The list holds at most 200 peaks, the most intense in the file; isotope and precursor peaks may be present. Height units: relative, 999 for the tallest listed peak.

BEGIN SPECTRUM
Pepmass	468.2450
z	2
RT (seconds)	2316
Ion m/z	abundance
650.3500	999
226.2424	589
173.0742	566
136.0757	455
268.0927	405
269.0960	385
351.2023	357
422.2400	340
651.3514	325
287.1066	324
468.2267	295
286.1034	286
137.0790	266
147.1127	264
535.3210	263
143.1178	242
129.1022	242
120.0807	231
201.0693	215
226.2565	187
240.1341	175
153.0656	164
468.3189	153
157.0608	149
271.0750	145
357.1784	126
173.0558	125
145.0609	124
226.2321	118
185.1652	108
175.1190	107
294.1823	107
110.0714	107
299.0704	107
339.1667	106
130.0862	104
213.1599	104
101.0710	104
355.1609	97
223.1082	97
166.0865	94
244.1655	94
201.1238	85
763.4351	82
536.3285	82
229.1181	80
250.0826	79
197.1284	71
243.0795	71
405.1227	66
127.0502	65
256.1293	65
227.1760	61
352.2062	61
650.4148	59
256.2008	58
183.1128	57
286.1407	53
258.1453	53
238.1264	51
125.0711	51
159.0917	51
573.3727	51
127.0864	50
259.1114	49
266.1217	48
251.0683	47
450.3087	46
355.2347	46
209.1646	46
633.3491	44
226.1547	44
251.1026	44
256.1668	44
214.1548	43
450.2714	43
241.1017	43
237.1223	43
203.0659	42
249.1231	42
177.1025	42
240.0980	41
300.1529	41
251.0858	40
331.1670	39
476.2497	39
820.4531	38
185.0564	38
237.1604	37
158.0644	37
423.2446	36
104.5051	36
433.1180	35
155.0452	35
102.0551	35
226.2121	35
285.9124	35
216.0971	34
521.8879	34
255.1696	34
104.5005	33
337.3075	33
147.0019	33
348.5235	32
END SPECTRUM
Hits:
* DGIDLAGFK | 99%
Modified residues: none
Elemental formula: C42H66N10O14
Theoretical neutral mass: 934.4760 Da
Precursor mass error: -0.6 ppm
Bond coverage: 8 of 8
From protein: Collagen alpha-1(XIV) chain (COL14A1, Q05707)
Location: 1223-1231
Observed mass: 934.475 Da
Assigned peaks:
y1 +K 147.1127
y2 +F 294.1823
y3 +G 351.2023
y4 +A 422.2400
y5 +L 535.3210
y6 +D 650.3500
y7 +I 763.4351
y8 +G 820.4531
b2 +DG 173.0558
b3 +I 286.1407
y1-H2O 129.1022
y1-NH3 130.0862
b2-H2O 155.0452
a2 145.0609
a3 258.1453
internal DLA 300.1529
internal DLAG 357.1784
F immonium 120.0807
y3 M+1 352.2062
y4 M+1 423.2446
y5 M+1 536.3285
y6 M+1 651.3514

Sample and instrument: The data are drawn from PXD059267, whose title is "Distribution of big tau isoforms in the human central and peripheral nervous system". Sample species: Homo sapiens. Proteolytic enzyme: trypsin. Run on Orbitrap Exploris 480, fragmented with HCD.